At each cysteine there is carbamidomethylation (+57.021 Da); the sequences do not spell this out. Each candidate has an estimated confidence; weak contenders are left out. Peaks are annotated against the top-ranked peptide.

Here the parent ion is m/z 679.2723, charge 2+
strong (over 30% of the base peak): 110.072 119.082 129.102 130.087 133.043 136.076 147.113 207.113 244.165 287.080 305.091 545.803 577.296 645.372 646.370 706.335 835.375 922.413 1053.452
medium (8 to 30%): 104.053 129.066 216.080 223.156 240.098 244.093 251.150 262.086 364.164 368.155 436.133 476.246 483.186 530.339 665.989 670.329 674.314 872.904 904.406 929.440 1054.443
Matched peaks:
- immonium M, 104.05
- y(1)-H2O, 129.10
- y(1)-NH3, 130.09
- immonium C(cam), 133.04
- y(1), 147.11
- b(2)-H2O, 287.08
- b(2), 305.09
- b(3), 436.13
- y(4), 476.25
- y(5), 577.30
- y(6), 706.34
- y(7), 835.38
- y(8)-H2O, 904.41
- y(8), 922.41
- y(9), 1053.45
Ranking:
- [Carbamyl]-TCMSEETSNQK (prob. 99%)
Mods: carbamylation on the N-terminus
Formula: C50H84N16O24S2
Calculated mass: 1356.5286 Da
Share of listed intensity explained: 49%
Cleavages seen: 7 of 10
Neutral mass: 1356.530 Da
Order taken from the database: T1-C2, S8-Q10

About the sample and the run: Organism(s): Homo sapiens. Experimental condition: strain: U2OS; treatment: hydroxyurea; time: 24 h; extract: His10-SUMO-2 conjugate purification (denaturing). Proteolysis was carried out with trypsin. Ion dissociation was performed by HCD.